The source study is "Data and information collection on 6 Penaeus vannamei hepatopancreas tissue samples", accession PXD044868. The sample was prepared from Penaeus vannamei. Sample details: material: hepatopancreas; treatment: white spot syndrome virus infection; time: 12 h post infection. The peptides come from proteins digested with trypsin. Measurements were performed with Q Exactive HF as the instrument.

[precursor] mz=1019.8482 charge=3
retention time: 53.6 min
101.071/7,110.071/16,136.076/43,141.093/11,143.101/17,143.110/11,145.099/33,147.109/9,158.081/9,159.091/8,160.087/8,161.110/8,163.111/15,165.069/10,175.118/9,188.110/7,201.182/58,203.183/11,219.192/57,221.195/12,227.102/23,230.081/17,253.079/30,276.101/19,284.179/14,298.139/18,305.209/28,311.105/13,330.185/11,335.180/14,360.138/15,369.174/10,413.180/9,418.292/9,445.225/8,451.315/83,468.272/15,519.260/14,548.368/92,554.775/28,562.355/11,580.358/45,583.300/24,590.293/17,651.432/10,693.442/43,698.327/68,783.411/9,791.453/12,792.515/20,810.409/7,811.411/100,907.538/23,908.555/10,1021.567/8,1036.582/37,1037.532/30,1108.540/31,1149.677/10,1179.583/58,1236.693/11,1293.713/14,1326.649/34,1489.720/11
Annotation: 451.315 (y1), 580.358 (y2), 693.442 (y3), 792.515 (y4), 907.538 (y5), 1036.582 (y6), 1149.677 (y7), 1236.693 (y8), 1293.713 (y9), 468.272 (b1), 583.300 (b2), 698.327 (b3), 811.411 (b4), 1108.540 (b7), 1179.583 (b8), 1326.649 (b9), 1489.720 (b10), 562.355 (y2-H2O), 783.411 (a4), 227.102 (PE internal), 276.101 (M(ox)Q internal), 298.139 (PEA internal), 311.105 (YM(ox) internal), 369.174 (PEAA internal), 101.071 (Q immonium), 136.076 (Y immonium), 305.209 (intact tag)
Best match: (itraq8)-YDDLPEAAFYM(ox)QGSIEDVIEK(itraq8)
Assignment confidence: 99%
Formula: C123[13C]14H209N29[15N]2O45S | Share of listed intensity explained: 55% | Bond coverage: 17 of 20 | Stretches of unproven order: P5-A7, M11-Q12